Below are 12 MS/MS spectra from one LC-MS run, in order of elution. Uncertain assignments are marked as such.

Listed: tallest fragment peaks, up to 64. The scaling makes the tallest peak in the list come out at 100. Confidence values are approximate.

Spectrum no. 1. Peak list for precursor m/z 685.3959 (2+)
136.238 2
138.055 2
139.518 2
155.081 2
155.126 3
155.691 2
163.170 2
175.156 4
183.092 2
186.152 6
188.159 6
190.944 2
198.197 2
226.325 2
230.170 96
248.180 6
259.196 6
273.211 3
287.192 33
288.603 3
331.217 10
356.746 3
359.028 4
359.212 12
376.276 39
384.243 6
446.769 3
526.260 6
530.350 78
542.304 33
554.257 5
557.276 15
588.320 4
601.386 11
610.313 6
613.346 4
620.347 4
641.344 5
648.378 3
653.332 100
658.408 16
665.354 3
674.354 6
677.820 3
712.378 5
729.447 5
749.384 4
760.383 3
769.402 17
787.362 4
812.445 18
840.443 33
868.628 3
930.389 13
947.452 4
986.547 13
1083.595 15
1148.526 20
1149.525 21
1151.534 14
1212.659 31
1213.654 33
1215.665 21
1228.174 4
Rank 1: (tmt)-GPP(ox)GSAGAPGK(tmt)
Probability: 70%
Neutral mass: 1368.777 Da
Annotated peaks: 230.170 -> tag ion, 530.350 -> y_3, 376.276 -> y_1, 287.192 -> b_1, 840.443 -> b_8, 542.304 -> y_10++, 812.445 -> a_8, 769.402 -> b_7, 658.408 -> y_5, 1083.595 -> y_10, 986.547 -> y_9, 601.386 -> y_4, 259.196 -> a_1, 384.243 -> b_2, 641.344 -> b_5, 729.447 -> y_6, 712.378 -> b_6, 613.346 -> a_5

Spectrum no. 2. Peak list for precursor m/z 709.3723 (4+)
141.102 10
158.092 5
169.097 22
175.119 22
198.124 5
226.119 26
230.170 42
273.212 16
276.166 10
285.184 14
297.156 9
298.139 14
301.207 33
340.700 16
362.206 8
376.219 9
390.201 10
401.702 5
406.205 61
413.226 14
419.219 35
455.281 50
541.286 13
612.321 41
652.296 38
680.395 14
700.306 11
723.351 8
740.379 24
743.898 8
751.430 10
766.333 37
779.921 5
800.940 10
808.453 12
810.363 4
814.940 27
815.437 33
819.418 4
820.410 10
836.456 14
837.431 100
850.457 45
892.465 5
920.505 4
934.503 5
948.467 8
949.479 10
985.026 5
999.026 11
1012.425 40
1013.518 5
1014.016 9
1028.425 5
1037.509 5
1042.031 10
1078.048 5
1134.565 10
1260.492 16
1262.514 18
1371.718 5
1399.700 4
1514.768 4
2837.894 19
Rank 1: (tmt)-APGPQAGPGPGVRDAAAPAEPQAQHTR as its M+1 isotope
Probability: 99%
Formula: C118[13C]4H194N39[15N]O38
Share of listed intensity explained: 65%
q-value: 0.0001
Source protein: Wolframin (WFS1, O76024)
Neutral mass: 2833.460 Da (M+1 peak)
Order taken from the database: P2-G3, P4-Q5, P8-D14
Annotated peaks: 837.431 -> y_7, 455.281 -> b_3, 850.457 -> b_17++, 230.170 -> tag ion, 612.321 -> y_5, 419.219 -> y_7++, 815.437 -> b_16++ iso1, 301.207 -> b_1, 814.940 -> b_16++, 226.119 -> internal-PQ, 740.379 -> y_6, 169.097 -> internal-AP, 175.119 -> y_1, 273.212 -> a_1, 298.139 -> internal-PAE, 413.226 -> y_3, 680.395 -> b_5, 541.286 -> y_4, 808.453 -> b_7, 999.026 -> b_20++, 1134.565 -> y_10, 751.430 -> b_6, 276.166 -> y_2, 141.102 -> internal-AP-CO, 820.410 -> y_7-NH3, 1042.031 -> y_21++, 297.156 -> internal-PQA, 1014.016 -> y_20++ iso1, 723.351 -> y_6-NH3, 948.467 -> y_8-H2O, 743.898 -> b_14++, 198.124 -> internal-PQ-CO, 158.092 -> y_1-NH3, 1013.518 -> y_20++, 934.503 -> b_19++, 1037.509 -> y_9, 819.418 -> y_7-H2O

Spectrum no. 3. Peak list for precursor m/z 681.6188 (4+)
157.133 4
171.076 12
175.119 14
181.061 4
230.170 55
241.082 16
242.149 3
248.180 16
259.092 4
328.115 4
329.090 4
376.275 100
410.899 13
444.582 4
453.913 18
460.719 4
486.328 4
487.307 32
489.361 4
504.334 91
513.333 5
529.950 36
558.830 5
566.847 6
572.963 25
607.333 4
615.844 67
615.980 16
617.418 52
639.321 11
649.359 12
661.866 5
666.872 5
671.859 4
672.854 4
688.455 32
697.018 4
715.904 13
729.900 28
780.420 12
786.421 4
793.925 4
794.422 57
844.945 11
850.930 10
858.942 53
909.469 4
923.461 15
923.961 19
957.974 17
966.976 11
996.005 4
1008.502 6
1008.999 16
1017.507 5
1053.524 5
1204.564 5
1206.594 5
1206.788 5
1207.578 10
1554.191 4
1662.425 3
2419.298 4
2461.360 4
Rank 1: (tmt)-K(tmt)RGEGEDEVEEESTALQK(tmt) as its M+2 isotope
Probability: 99%
Formula: C106[13C]12H196N27[15N]3O42
Share of listed intensity explained: 77%
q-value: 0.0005
Source protein: Remodeling and spacing factor 1 (RSF1, Q96T23)
Neutral mass: 2722.446 Da (M+2 peak)
Order taken from the database: K1-D7
Annotated peaks: 376.275 -> y_1, 504.334 -> y_2, 615.844 -> b_7++, 794.422 -> b_10++, 230.170 -> tag ion, 858.942 -> b_11++, 617.418 -> y_3, 529.950 -> b_10+++, 487.307 -> y_2-NH3, 688.455 -> y_4, 729.900 -> b_9++, 572.963 -> b_11+++, 923.961 -> b_12++ iso1, 453.913 -> b_8+++, 957.974 -> b_13-H2O++, 1008.999 -> b_14-NH3++, 241.082 -> internal-EE-H2O, 615.980 -> b_12+++, 923.461 -> b_12++, 410.899 -> b_7+++, 966.976 -> b_13++, 1008.502 -> b_14-H2O++, 1017.507 -> b_14++, 607.333 -> b_7-NH3++, 259.092 -> internal-EE, 671.859 -> b_8-NH3++, 242.149 -> internal-LQ

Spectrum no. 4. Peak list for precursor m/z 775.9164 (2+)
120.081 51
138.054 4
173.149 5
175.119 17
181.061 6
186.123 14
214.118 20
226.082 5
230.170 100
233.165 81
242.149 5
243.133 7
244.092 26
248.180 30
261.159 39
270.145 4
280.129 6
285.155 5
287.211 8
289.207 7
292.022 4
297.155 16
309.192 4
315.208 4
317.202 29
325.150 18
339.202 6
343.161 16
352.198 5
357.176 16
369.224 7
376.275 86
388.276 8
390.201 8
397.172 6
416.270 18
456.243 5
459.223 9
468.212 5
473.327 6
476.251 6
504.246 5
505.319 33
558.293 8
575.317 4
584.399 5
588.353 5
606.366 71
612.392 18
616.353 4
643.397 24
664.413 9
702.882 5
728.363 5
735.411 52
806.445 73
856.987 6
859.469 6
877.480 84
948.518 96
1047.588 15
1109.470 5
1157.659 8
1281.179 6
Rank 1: FLENVAAAETEK(tmt)
Probability: 99%
Formula: C66[13C]4H112N15[15N]O23
Share of listed intensity explained: 75%
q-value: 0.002
Source protein: FH1/FH2 domain-containing protein 1 (FHOD1, Q9Y613)
Neutral mass: 1549.818 Da
Order taken from the database: F1-L2
Annotated peaks: 230.170 -> tag ion, 948.518 -> y_7, 376.275 -> y_1, 877.480 -> y_6, 233.165 -> a_2, 806.445 -> y_5, 606.366 -> y_3, 735.411 -> y_4, 120.081 -> imm. F, 261.159 -> b_2, 505.319 -> y_2, 244.092 -> internal-EN, 214.118 -> internal-NV, 325.150 -> internal-ENV-H2O, 343.161 -> internal-ENV, 357.176 -> internal-LEN, 1047.588 -> y_8, 186.123 -> internal-NV-CO, 390.201 -> b_3, 243.133 -> internal-LE, 476.251 -> a_4, 859.469 -> y_6-H2O, 728.363 -> b_7-NH3, 588.353 -> y_3-H2O, 226.082 -> internal-EN-H2O, 285.155 -> internal-NVA, 242.149 -> internal-VAA, 456.243 -> internal-LENV, 504.246 -> b_4

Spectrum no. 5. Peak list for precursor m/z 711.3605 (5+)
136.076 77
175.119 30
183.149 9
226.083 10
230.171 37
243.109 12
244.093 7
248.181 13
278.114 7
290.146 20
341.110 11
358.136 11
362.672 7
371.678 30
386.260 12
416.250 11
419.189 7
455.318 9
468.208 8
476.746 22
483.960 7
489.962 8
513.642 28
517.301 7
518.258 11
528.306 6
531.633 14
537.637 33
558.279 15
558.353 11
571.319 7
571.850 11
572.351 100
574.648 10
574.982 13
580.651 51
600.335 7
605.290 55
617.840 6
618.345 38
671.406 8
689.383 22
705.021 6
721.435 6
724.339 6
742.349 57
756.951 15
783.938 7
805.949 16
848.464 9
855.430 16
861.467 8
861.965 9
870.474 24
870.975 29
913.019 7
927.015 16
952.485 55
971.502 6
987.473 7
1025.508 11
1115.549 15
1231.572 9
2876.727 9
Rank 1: (tmt)-WTTAPK(tmt)PTM(ox)ADELYNQDYPIHSVEDR as its M+1 isotope
Probability: 85%
Formula: C152[13C]8H241N37[15N]2O50S
Share of listed intensity explained: 60%
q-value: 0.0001
Source protein: Glycine amidinotransferase, mitochondrial (GATM, P50440)
Neutral mass: 3551.766 Da (M+1 peak)
Order taken from the database: P5-K6, P7-T8, M9-D17
Annotated peaks: 572.351 -> b_6++, 136.076 -> imm. Y, 742.349 -> y_6, 952.485 -> y_8, 605.290 -> y_5, 618.345 -> b_3, 230.171 -> tag ion, 175.119 -> y_1, 371.678 -> y_6++, 689.383 -> b_4, 476.746 -> y_8++, 290.146 -> y_2, 855.430 -> y_7, 558.279 -> y_9++, 1115.549 -> y_9, 243.109 -> internal-NQ, 518.258 -> y_4, 358.136 -> internal-NQD, 416.250 -> b_1, 455.318 -> internal-PK(tmt), 671.406 -> b_8++, 517.301 -> b_2, 600.335 -> b_3-H2O, 362.672 -> y_6-H2O++, 244.093 -> internal-QD, 419.189 -> y_3, 278.114 -> internal-YN, 724.339 -> y_6-H2O

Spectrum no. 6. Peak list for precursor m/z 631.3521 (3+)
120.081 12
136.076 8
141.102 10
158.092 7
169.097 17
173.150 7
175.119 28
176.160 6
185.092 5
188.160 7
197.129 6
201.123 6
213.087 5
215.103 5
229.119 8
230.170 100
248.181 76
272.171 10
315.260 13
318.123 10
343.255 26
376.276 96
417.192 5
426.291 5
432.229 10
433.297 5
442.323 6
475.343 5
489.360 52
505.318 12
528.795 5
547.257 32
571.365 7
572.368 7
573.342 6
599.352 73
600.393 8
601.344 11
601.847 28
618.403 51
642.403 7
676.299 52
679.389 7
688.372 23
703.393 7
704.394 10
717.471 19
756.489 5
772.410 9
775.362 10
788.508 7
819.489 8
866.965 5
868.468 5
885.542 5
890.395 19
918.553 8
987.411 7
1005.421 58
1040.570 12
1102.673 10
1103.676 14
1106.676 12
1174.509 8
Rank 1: (tmt)-LTEDTRQ(deam)LGLVVC(cam)R as its M+2 isotope
Probability: 50%
Neutral mass: 1891.034 Da (M+2 peak)
Annotated peaks: 230.170 -> tag ion, 175.119 -> y_1, 343.255 -> b_1, 688.372 -> b_4, 315.260 -> a_1, 318.123 -> y_2-NH3, 704.394 -> y_6 iso1, 703.393 -> y_6, 158.092 -> y_1-NH3, 573.342 -> b_3, 426.291 -> b_2-H2O, 417.192 -> y_3-NH3

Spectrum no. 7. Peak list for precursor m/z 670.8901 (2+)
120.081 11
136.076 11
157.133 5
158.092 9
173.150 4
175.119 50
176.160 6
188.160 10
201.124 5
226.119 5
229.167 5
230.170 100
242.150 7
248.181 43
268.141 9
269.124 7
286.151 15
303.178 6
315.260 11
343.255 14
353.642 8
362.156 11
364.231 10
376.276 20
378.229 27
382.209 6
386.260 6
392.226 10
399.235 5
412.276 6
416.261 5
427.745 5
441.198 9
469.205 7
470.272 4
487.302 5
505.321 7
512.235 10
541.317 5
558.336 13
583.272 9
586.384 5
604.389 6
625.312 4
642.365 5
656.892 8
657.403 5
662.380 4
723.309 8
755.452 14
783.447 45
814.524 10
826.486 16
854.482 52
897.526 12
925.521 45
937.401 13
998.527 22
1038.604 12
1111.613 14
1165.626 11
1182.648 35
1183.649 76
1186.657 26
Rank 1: (tmt)-LS(-h2o)ELEAALQR
Probability: 75%
Alternatives: (tmt)-LSE(-h2o)LEAALQR [10%]
Positional isomers that this scan does not fully resolve.
Source protein: Keratin, type II cytoskeletal 8 (KRT8, P05787)
Neutral mass: 1339.766 Da
Annotated peaks, assuming the first: 230.170 -> tag ion, 854.482 -> b_6, 175.119 -> y_1, 925.521 -> b_7, 783.447 -> b_5, 998.527 -> y_9, 826.486 -> a_6, 286.151 -> y_2-NH3, 343.255 -> b_1, 755.452 -> a_5, 558.336 -> y_5, 1038.604 -> b_8, 897.526 -> a_7, 315.260 -> a_1, 392.226 -> y_7-NH3++, 441.198 -> internal-S(-h2o)ELE, 158.092 -> y_1-NH3, 303.178 -> y_2, 412.276 -> b_2, 416.261 -> y_3, 487.302 -> y_4, 399.235 -> y_3-NH3, 541.317 -> b_3, 470.272 -> y_4-NH3, 662.380 -> precursor-NH3++

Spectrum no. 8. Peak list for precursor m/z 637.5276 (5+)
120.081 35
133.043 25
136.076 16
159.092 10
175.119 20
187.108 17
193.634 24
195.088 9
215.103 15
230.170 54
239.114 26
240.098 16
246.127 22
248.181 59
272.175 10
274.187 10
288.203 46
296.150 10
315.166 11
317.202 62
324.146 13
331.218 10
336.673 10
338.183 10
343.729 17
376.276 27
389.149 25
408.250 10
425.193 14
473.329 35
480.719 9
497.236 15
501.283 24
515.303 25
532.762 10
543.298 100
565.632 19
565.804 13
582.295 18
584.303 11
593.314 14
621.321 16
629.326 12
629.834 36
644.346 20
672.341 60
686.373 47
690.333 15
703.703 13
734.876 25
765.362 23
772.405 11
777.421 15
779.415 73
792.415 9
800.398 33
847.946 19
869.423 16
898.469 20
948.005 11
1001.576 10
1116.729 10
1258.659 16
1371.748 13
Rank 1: (tmt)-SPEEQC(cam)LDVVTHWIQEGEEGRPK(tmt) as its M+2 isotope
Probability: 99%
Formula: C132[13C]8H219N35[15N]2O45S
Share of listed intensity explained: 65%
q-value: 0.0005
Source protein: Urokinase plasminogen activator surface receptor (PLAUR, Q03405)
Neutral mass: 3182.602 Da (M+2 peak)
Order taken from the database: P2-E3, C6-L7, D8-V9, G17-E18, G20-R21
Annotated peaks: 543.298 -> b_3, 779.415 -> y_11++, 317.202 -> b_1, 672.341 -> b_4, 230.170 -> tag ion, 686.373 -> y_10++, 629.834 -> y_9++, 473.329 -> y_2, 800.398 -> b_5, 376.276 -> y_1, 239.114 -> internal-TH, 133.043 -> imm. C(cam), 515.303 -> a_3, 389.149 -> internal-C(cam)LD, 501.283 -> y_7++, 644.346 -> a_4, 898.469 -> y_13++, 847.946 -> y_12++, 565.632 -> y_12+++, 187.108 -> internal-DV-CO, 343.729 -> y_4++, 1258.659 -> y_9, 621.321 -> y_9-NH3++, 215.103 -> internal-DV, 425.193 -> internal-THW, 565.804 -> y_8++, 703.703 -> y_16+++, 1371.748 -> y_10, 324.146 -> internal-HW, 948.005 -> y_14++, 772.405 -> a_5, 408.250 -> y_5++, 338.183 -> internal-VTH, 296.150 -> internal-HW-CO, 159.092 -> imm. W

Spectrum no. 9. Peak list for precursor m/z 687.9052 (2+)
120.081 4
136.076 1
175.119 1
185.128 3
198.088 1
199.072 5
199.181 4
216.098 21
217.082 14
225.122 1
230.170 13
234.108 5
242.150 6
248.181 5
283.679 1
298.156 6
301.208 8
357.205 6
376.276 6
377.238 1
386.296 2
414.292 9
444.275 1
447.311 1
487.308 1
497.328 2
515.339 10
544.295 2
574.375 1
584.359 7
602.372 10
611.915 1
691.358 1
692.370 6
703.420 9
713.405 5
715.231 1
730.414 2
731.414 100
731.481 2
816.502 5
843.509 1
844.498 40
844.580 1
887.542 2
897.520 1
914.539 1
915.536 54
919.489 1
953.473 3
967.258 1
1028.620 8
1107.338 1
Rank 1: (tmt)-ALTSEIALLQS
Probability: 99%
Formula: C58[13C]4H108N13[15N]O20
Share of listed intensity explained: 82%
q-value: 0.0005
Source protein: Dolichyl-diphosphooligosaccharide--protein glycosyltransferase subunit 1 (RPN1, P04843)
Neutral mass: 1373.796 Da
Order taken from the database: Q10-S11
Annotated peaks: 731.414 -> b_5, 915.536 -> b_7, 844.498 -> b_6, 216.098 -> y_2-H2O, 217.082 -> y_2-NH3, 230.170 -> tag ion, 602.372 -> b_4, 515.339 -> b_3, 414.292 -> b_2, 703.420 -> a_5, 1028.620 -> b_8, 301.208 -> b_1, 584.359 -> b_4-H2O, 242.150 -> internal-LQ, 713.405 -> b_5-H2O, 816.502 -> a_6, 234.108 -> y_2, 185.128 -> internal-IA, 386.296 -> a_2, 497.328 -> b_3-H2O, 887.542 -> a_7, 574.375 -> a_4, 897.520 -> b_7-H2O

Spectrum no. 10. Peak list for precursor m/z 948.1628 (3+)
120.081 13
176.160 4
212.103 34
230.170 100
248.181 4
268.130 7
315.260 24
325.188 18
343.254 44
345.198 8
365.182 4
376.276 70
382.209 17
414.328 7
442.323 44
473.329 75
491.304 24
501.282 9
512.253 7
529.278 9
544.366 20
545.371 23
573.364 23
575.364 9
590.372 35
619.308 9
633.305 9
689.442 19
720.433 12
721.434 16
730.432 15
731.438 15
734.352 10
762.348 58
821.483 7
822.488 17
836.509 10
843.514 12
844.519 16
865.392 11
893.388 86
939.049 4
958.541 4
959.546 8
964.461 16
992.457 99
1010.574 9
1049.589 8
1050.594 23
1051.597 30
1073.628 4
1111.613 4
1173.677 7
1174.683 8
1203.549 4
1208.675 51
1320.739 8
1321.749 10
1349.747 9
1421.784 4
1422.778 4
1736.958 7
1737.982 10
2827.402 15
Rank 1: (tmt)-DSSNEMVPNLGFIPTSSFVVDK(tmt) as its M+1 isotope
Probability: 99%
Formula: C121[13C]8H203N27[15N]2O40S
Share of listed intensity explained: 54%
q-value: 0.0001
Source protein: Probable ATP-dependent RNA helicase DDX60 (DDX60, Q8IY21)
Neutral mass: 2841.467 Da (M+1 peak)
Order taken from the database: S2-N4, P8-N9, L10-F12
Annotated peaks: 230.170 -> tag ion, 992.457 -> b_7, 893.388 -> b_6, 376.276 -> y_1, 762.348 -> b_5, 1208.675 -> y_9, 590.372 -> y_3, 491.304 -> y_2, 689.442 -> y_4, 325.188 -> internal-PNL, 382.209 -> internal-PNLG, 964.461 -> a_7, 120.081 -> imm. F, 865.392 -> a_6, 1321.749 -> y_10, 836.509 -> y_5, 734.352 -> a_5, 633.305 -> b_4, 619.308 -> internal-PTSSFV, 529.278 -> internal-PNLGF, 1010.574 -> y_7, 345.198 -> b_1, 1111.613 -> y_8, 1203.549 -> b_9

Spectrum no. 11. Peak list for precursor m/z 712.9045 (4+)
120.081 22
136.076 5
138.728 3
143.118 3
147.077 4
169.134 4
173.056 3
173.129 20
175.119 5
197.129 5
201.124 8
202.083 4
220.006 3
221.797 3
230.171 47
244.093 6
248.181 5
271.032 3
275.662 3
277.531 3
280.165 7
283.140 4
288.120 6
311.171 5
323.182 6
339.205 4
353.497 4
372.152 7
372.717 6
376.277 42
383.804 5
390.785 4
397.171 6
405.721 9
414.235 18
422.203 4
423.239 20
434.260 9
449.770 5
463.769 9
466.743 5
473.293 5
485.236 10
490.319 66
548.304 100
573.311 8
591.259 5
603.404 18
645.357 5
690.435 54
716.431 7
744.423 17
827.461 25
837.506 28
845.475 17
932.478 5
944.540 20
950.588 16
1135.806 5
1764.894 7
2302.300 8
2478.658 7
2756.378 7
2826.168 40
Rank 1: (tmt)-GFNPVTVNSLGVLN(deam)GAQLFSLNK(tmt)
Probability: 85%
Formula: C124[13C]8H212N30[15N]2O37
Share of listed intensity explained: 70%
Source protein: Epidermal growth factor receptor kinase substrate 8 (EPS8, Q12929)
Neutral mass: 2847.589 Da
Order taken from the database: G1-F2, N8-Q17
Annotated peaks: 548.304 -> b_3, 490.319 -> y_2, 690.435 -> y_4, 230.171 -> tag ion, 376.277 -> y_1, 837.506 -> y_5, 827.461 -> b_6-H2O, 120.081 -> imm. F, 173.129 -> internal-VT-CO, 944.540 -> b_7, 414.235 -> internal-VTVN, 603.404 -> y_3, 744.423 -> b_5, 845.475 -> b_6, 950.588 -> y_6, 434.260 -> b_2, 201.124 -> internal-VT, 372.152 -> internal-N(deam)GAQ, 716.431 -> a_5, 244.093 -> internal-N(deam)GA, 473.293 -> y_2-NH3, 197.129 -> internal-PV, 311.171 -> internal-NPV, 645.357 -> b_4, 169.134 -> internal-PV-CO, 202.083 -> internal-NS, 173.056 -> internal-N(deam)G

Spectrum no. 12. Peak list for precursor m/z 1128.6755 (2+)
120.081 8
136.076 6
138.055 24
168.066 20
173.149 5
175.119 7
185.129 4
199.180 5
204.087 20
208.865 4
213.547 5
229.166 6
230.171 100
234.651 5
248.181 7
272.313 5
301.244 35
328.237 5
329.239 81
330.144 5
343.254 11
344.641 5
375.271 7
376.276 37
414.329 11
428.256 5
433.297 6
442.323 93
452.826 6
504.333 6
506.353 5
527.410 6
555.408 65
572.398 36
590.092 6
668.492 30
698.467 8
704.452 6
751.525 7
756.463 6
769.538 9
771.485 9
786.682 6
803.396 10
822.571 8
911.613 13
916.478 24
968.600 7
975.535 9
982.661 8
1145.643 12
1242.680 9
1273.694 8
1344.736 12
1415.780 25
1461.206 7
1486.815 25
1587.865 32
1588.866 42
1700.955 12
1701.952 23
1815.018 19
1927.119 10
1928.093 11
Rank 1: (tmt)-VIILTAAAQGIGQAAALAFAR as its M+1 isotope
Probability: 99%
Formula: C100[13C]4H176N27[15N]O27
Share of listed intensity explained: 65%
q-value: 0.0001
Source protein: Dehydrogenase/reductase SDR family member 6 (BDH2, Q9BUT1)
Neutral mass: 2255.336 Da (M+1 peak)
Order taken from the database: G10-I11, G12-A20
Annotated peaks: 230.171 -> tag ion, 442.323 -> b_2, 329.239 -> b_1, 555.408 -> b_3, 1588.866 -> y_17 iso1, 301.244 -> a_1, 1587.865 -> y_17, 668.492 -> b_4, 1486.815 -> y_16, 1415.780 -> y_15, 1701.952 -> y_18 iso1, 911.613 -> b_7, 1700.955 -> y_18, 1344.736 -> y_14, 1145.643 -> y_12, 414.329 -> a_2, 1927.119 -> y_20, 769.538 -> b_5, 975.535 -> y_10, 1273.694 -> y_13, 120.081 -> imm. F, 822.571 -> b_6-H2O, 982.661 -> b_8, 751.525 -> b_5-H2O, 175.119 -> y_1, 527.410 -> a_3, 185.129 -> internal-AL

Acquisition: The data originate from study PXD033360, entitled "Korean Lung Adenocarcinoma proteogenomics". Source species: Homo sapiens. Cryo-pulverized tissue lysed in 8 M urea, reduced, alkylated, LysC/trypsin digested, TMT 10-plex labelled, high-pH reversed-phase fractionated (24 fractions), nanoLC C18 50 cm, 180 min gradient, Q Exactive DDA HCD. Sample details: material: lung tissue; clinical group: never-smoker lung adenocarcinoma without EGFR or ALK alteration; extract: tryptic peptides, high-pH reversed-phase fraction, global proteome; fraction: 22. enzyme=trypsin. The mass spectrometer used was Q Exactive, with HCD as the fragmentation method.